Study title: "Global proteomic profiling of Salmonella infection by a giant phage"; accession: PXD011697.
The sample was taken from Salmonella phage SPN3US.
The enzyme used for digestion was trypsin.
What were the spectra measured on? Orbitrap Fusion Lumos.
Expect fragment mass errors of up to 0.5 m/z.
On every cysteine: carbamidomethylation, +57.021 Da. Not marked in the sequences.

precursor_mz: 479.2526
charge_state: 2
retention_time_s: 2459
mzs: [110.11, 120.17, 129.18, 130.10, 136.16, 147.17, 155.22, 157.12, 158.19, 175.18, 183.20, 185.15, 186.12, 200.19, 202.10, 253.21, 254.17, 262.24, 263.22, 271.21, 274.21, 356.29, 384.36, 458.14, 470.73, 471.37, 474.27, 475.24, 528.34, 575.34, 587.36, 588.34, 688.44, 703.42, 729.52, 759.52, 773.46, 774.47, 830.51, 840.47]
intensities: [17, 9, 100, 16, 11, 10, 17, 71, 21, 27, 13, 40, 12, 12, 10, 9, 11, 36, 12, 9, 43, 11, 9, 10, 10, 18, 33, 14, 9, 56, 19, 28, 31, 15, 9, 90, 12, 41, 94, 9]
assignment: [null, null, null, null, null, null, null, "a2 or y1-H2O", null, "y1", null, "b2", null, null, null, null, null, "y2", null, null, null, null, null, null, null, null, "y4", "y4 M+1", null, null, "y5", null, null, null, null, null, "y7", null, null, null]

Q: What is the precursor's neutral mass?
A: 956.491 Da; that is (m/z − 1.00728) times 2.

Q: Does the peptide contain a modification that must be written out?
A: No reportable modification.

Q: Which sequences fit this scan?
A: {"AIADIPDSR": "99%"}

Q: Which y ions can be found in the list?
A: y1, y2, y4, y5 and y7.

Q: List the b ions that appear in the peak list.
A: b2.

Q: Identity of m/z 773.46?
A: That peak, m/z 773.46, is y7: the last 7 residues (ADIPDSR), charge 1+.